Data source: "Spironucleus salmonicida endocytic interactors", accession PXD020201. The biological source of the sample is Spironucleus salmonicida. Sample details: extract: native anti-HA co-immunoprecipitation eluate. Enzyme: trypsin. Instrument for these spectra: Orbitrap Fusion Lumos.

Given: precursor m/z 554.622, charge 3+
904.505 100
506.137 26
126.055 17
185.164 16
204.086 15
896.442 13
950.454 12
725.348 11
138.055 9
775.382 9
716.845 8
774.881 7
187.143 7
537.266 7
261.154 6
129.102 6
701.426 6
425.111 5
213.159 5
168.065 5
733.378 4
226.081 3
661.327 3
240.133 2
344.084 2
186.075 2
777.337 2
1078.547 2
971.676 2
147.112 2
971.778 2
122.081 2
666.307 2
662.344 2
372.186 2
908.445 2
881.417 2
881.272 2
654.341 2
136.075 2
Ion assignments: 147.11 = y1, 261.15 = y2, 537.27 = y4, 666.31 = y5, 950.45 = y8, 1078.55 = y9, 725.35 = y12++, 774.88 = y13++, 213.16 = b2, 129.10 = y1-H2O, 372.19 = y3-H2O, 777.34 = y6-NH3, 185.16 = a2, 775.38 = y13++ isotope
Top hit: IVENQKGVQEFENK - secure, 99%
Monoisotopic mass: 1660.8420 Da | Cleavages seen: 8 of 13 | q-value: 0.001 | Species: Spironucleus salmonicida